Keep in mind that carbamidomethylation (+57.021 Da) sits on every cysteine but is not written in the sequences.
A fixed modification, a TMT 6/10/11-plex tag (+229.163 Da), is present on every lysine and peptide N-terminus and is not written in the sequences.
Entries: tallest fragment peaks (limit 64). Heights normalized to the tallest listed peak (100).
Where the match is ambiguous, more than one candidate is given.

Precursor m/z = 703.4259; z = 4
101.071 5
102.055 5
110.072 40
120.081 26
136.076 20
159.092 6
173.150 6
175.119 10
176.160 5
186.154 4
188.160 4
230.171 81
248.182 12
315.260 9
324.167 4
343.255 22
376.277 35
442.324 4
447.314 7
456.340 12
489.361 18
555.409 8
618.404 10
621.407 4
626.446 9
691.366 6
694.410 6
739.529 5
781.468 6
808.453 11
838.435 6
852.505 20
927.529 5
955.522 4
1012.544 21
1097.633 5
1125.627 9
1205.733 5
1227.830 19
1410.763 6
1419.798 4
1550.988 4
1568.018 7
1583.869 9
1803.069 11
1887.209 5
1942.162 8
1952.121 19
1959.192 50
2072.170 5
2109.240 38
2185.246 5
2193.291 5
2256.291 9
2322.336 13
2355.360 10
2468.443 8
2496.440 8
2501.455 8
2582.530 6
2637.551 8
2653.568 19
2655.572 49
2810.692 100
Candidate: LIVALMKPSRLYDAYELK
Certainty: firm
Modifications: only the fixed ones | Formula: C123[13C]12H223N26[15N]3O32S | Error: -0.1 ppm | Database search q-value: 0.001 | Species: Homo sapiens | Precursor neutral mass: 2809.674 Da | Residues whose order the peaks leave open: M6-K7, P8-R10, L11-D13
Interpreted peaks:
precursor 2810.692
tag ion 230.171
b13 1959.192
y1 376.277
b1 343.255
y5 852.505
immonium Y 136.076
b7 1227.830
y2 489.361
b16 2322.336
b2 456.340
y3 618.404
y16 2355.360
y15 2256.291
y11 1583.869
a1 315.260
b4 626.446
y17 2468.443
b3 555.409
b13-NH3 1942.162
b10 1568.018
y4 781.468
immonium E 102.055
y14 2185.246
b15 2193.291
b5 739.529
y13 2072.170
b10-NH3 1550.988

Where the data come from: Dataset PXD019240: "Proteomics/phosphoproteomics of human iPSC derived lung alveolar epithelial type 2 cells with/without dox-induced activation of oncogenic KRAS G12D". Species sampled: Homo sapiens. Sample conditions: strain: iPSC line with NKX2-1 GFP and SFTPC tdTomato reporters; material: iPSC-derived alveolar epithelial type 2 cells; genotype: doxycycline-inducible KRAS G12D in AAVS1; extract: whole proteome; tmt mix: doxycycline vs vehicle. Proteolytic enzyme: trypsin. Source instrument: Q Exactive HF-X. Fragment m/z values are singly charged equivalents where a charge could be assigned, and as recorded otherwise.